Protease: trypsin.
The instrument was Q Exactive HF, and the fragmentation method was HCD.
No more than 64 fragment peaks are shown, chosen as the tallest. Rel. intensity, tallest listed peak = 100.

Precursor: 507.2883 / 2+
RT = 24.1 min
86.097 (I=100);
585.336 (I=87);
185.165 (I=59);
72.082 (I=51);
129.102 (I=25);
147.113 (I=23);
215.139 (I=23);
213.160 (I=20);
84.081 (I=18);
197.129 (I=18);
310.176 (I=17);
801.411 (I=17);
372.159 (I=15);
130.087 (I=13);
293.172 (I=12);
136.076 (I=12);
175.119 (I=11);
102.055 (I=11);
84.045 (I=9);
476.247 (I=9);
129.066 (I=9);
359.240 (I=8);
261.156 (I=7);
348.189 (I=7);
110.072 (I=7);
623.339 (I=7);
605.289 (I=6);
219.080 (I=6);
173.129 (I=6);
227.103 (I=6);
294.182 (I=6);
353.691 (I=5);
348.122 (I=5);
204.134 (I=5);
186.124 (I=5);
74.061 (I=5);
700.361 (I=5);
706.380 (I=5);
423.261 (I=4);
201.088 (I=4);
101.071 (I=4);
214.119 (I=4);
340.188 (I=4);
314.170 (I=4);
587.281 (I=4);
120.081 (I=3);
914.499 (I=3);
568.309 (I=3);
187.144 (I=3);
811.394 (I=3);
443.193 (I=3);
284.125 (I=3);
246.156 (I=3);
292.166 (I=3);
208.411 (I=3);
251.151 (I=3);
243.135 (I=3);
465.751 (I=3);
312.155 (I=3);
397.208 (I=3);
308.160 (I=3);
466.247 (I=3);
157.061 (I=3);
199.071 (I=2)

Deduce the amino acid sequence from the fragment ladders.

Since the precursor at m/z 507.2883 has charge 2+, its neutral mass is 1012.562 Da.

We read the y series from the C-terminus, starting from water plus a proton (19.018):
y1 175.119: +156.101 = R
y2 246.156: +71.037 = A
y3 359.240: +113.084 = L/I
y5 585.336: +226.096 = maybe E + P; order not shown
y6 700.361: +115.025 = D
y7 801.411: +101.050 = T
y8 914.499: +113.088 = L/I
The whole peptide (MH+) lies 99.07 above the last y ion, matching V

Sequence with mass gaps: VLTD<226.096>LAR. Read L as L or I.

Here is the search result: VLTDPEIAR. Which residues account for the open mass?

226.096 = PE (calculated 226.095)
Its calculated mass is 1012.555 Da, and the precursor gives 1012.562.

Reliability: very strong, 99%
Matched peaks: [(72.082, "imm V"), (74.061, "imm T"), (84.045, "imm E-H2O"), (86.097, "imm L/I"), (102.055, "imm E"), (175.119, "y1"), (185.165, "a2"), (187.144, "int LT-CO"), (197.129, "int LT-H2O"), (213.160, "b2"), (215.139, "int LT"), (227.103, "int PE"), (243.135, "int EI"), (246.156, "y2"), (293.172, "y5 2+"), (314.170, "int EIA"), (340.188, "int PEI"), (359.240, "y3"), (568.309, "y5-NH3"), (585.336, "y5"), (700.361, "y6"), (801.411, "y7"), (914.499, "y8")]
Likely also present: SDGKIDVSIEGASGGK [z=3] - y1 147.113, y2 204.134, y3 261.156, y4 348.189, y6 476.247, y7 605.289